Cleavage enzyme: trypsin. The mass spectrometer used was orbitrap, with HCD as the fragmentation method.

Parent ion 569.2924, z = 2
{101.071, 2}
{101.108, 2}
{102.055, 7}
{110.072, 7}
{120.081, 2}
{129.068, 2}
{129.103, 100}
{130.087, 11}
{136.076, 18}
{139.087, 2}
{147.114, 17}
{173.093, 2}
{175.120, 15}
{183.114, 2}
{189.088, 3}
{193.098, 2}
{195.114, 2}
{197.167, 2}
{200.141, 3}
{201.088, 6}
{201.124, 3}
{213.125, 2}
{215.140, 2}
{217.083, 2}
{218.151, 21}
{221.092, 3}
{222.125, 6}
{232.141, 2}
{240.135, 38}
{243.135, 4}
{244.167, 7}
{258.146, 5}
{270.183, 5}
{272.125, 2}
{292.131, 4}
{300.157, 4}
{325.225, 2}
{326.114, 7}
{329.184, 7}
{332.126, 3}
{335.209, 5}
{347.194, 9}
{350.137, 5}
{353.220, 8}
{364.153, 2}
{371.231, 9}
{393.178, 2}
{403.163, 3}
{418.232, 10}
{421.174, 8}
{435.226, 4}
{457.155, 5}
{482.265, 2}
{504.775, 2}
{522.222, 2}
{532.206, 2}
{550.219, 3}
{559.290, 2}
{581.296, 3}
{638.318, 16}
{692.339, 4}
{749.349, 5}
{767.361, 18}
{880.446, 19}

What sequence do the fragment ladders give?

Precursor: m/z 569.2924; charge: 2+; neutral mass: 1136.570 Da.

We read the y series from the C-terminus, starting from water plus a proton (19.018):
y1 147.114: +128.096 = K
y2 218.151: +71.037 = A
y3 347.194: +129.043 = E
y4 418.232: +71.038 = A
y5 581.296: +163.064 = Y
y6 638.318: +57.022 = G
y7 767.361: +129.043 = E
y8 880.446: +113.085 = L/I
The whole peptide (MH+) lies 257.13 above the last y ion, matching maybe A + W, or E + K, or R + T; order not shown

b series, read from the N-terminus, beginning at a proton (1.007):
b2 258.146: +257.139 = maybe E + K, or R + T; order not shown
b3 371.231: +113.085 = L/I

What the steps support is [gap 257.139]LEGYAEAK; they leave the rest open. L stands for leucine or isoleucine, which have the same mass.

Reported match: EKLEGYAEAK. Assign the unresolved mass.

257.139 = EK (calculated 257.138)
The whole peptide comes to 1136.571 Da, against 1136.570 measured.

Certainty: 99%
Assigned peaks:
* 101.108 = imm K
* 102.055 = a(1)
* 129.103 = y(1)-H2O
* 130.087 = y(1)-NH3
* 136.076 = imm Y
* 147.114 = y(1)
* 173.093 = int. AE-CO
* 193.098 = int. GY-CO
* 200.141 = y(2)-H2O
* 201.088 = int. AE
* 201.124 = y(2)-NH3
* 215.140 = int. LE-CO
* 218.151 = y(2)
* 221.092 = int. GY
* 240.135 = b(2)-H2O
* 243.135 = int. LE
* 258.146 = b(2)
* 272.125 = int. AEA
* 292.131 = int. GYA
* 300.157 = int. LEG
* 329.184 = y(3)-H2O
* 332.126 = int. EGY-H2O
* 347.194 = y(3)
* 350.137 = int. EGY
* 353.220 = b(3)-H2O
* 364.153 = int. YAE
* 371.231 = b(3)
* 418.232 = y(4)
* 421.174 = int. EGYA
* 482.265 = b(4)-H2O
* 504.775 = y(9)++
* 581.296 = y(5)
* 638.318 = y(6)
* 749.349 = y(7)-H2O
* 767.361 = y(7)
* 880.446 = y(8)